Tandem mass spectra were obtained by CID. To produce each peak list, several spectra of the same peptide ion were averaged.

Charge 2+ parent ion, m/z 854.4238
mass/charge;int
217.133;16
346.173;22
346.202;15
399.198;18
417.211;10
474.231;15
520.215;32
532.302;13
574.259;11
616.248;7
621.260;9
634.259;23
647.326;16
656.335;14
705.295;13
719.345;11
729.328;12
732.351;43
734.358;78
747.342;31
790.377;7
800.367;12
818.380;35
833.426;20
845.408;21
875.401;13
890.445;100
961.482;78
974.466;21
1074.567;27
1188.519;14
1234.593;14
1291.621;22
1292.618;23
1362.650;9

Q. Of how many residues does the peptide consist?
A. Residues: 17.

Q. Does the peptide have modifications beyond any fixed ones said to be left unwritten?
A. Reportable modification: yes; carbamidomethylation on C6.

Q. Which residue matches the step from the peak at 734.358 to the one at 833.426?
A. The match is valine (V): gap 99.068, residue mass 99.068.

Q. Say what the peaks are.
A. y3 +AQK at 346.202, y5 +SV at 532.302, y6 +D at 647.326, y7 +S at 734.358, y8 +V at 833.426, y9 +G at 890.445, y10 +A at 961.482, y11 +L at 1074.567, y12 +C(cam) at 1234.593, y13 +G at 1291.621, y15++ +TA at 732.351, b3 +MIT at 346.173, b4 +A at 417.211, b5 +G at 474.231, b6 +C(cam) at 634.259, b7 +L at 747.342, b8 +A at 818.380, b9 +G at 875.401, b10 +V at 974.466, b4-H2O at 399.198, b6-H2O at 616.248, b7-H2O at 729.328, b8-H2O at 800.367, a2 at 217.133, a7 at 719.345, a8 at 790.377, parent-H2O++ at 845.408, y13 isotope at 1292.618

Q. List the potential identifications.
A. MITAGC(cam)LAGVSDSVAQK, 99%

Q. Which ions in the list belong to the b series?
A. b3, b4, b5, b6, b7, b8, b9 and b10.

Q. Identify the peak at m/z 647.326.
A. What appears at m/z 647.326 is y6, namely the last 6 residues (DSVAQK), charge 1+.

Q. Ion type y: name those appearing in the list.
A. y3, y5, y6, y7, y8, y9, y10, y11, y12, y13 and y15.